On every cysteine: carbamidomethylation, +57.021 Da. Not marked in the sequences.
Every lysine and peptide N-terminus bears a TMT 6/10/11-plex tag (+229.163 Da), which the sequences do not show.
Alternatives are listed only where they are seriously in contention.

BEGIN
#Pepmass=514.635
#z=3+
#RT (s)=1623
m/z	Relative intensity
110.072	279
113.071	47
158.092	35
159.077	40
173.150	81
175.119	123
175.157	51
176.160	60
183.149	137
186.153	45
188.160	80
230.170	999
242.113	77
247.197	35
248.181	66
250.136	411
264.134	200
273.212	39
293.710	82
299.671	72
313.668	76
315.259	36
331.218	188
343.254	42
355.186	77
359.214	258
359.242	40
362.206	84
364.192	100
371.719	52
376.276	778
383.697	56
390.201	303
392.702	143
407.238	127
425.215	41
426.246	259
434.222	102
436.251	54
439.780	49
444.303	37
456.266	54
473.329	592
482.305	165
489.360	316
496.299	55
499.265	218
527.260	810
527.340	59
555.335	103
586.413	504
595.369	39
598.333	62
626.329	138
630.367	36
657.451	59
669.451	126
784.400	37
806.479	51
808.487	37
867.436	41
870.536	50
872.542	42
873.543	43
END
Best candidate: CHVTGTAPIK
Match probability: 99%
Other contenders: none close
Modified residues: only the fixed ones
Monoisotopic mass: 1540.8801 Da
Explained intensity: 58%
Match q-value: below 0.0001
Species: Mus musculus
Precursor neutral mass: 1540.883 Da
Order not shown by the fragments: none
Peak labels:
110.072,Imm-H
159.077,int TG
230.170,cleaved tag
264.134,b2 2+
293.710,y3 2+
313.668,b3 2+
355.186,b4-H2O 2+
362.206,a1
364.192,b4 2+
376.276,y1
383.697,b5-H2O 2+
390.201,b1
392.702,b5 2+
434.222,b6-H2O 2+
489.360,y2
499.265,a2
527.260,b2
586.413,y3
598.333,a3
626.329,b3
657.451,y4
784.400,b5
867.436,b6-H2O

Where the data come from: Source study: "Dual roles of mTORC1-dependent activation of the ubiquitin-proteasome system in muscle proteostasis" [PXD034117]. Organism of origin: Mus musculus. Sample details: material: skeletal muscle. The protein sample was treated with trypsin for digestion. Source instrument: Q Exactive HF.